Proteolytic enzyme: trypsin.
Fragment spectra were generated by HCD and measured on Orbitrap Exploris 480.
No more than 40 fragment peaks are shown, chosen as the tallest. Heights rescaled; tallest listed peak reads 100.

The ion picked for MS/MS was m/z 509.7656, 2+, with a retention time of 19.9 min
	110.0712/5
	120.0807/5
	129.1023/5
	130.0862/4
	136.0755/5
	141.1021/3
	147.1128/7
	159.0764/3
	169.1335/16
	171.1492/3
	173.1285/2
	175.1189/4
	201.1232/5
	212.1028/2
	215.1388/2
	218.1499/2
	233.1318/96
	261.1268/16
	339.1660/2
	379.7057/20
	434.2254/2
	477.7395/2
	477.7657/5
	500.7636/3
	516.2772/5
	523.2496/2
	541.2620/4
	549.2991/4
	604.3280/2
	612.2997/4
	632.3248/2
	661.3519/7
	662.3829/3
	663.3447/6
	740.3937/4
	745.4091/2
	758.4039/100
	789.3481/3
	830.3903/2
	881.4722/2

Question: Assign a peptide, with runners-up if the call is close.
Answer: M[Oxidation]IPGGLSEAK 99%

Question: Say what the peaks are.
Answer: 758.4039 = y8 | 233.1318 = a2 | 379.7057 = y8++ | 261.1268 = b2 | 661.3519 = y7 | 147.1128 = y1 | 477.7657 = p-CH4SO++ | 129.1023 = y1-H2O | 201.1232 = y2-NH3 | 541.2620 = int. PGGLSE | 130.0862 = y1-NH3 | 740.3937 = y8-H2O | 500.7636 = p-H2O++ | 212.1028 = int. PGG | 434.2254 = y4 | 604.3280 = y6 | 218.1499 = y2

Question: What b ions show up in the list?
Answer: b2.

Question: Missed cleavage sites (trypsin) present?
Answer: No.

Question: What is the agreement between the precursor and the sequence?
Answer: The calculated m/z is 509.7655, so the error is +0.2 ppm.

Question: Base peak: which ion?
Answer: Peak m/z 758.4039 -> y8: the last 8 residues (PGGLSEAK), charge 1+.